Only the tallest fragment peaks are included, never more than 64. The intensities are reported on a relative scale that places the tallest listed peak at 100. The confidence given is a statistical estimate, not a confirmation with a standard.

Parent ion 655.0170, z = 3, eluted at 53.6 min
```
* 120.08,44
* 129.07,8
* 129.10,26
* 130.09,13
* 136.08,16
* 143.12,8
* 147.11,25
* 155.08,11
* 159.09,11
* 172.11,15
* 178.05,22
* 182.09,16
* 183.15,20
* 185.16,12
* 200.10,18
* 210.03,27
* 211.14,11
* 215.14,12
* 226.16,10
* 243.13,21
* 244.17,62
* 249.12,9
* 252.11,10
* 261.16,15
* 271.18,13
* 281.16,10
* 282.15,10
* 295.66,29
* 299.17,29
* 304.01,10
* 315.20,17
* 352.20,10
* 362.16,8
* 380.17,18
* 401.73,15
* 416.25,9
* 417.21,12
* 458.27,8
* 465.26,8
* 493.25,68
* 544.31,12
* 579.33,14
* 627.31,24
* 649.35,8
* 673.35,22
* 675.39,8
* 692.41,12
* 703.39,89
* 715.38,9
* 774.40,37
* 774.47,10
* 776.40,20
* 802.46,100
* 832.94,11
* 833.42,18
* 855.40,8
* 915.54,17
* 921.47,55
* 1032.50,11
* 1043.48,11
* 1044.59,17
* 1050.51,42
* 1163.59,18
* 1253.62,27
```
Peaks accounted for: 147.11: y1 +K, 295.66: y5++, 352.20: y6++ +I, 261.16: b2 +FL, 703.39: b6, 802.46: b7 +V, 915.54: b8 +I, 1044.59: b9 +E, 129.10: y1-H2O, 130.09: y1-NH3, 649.35: parent-NH3+++, 120.08: imm(F)
Best match: FLQSQVVIEESILQSDK
Confidence in the match: moderate
Precursor neutral mass: 1962.029 Da

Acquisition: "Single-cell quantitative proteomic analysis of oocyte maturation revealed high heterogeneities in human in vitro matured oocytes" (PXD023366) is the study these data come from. The sample was sourced from Homo sapiens. Sample details: material: oocyte (single cell); time: germinal vesicle stage; treatment: none (immature). Peptides were produced with trypsin as the protease. Mass spectrometer: Q Exactive HF. Fragmentation method: HCD.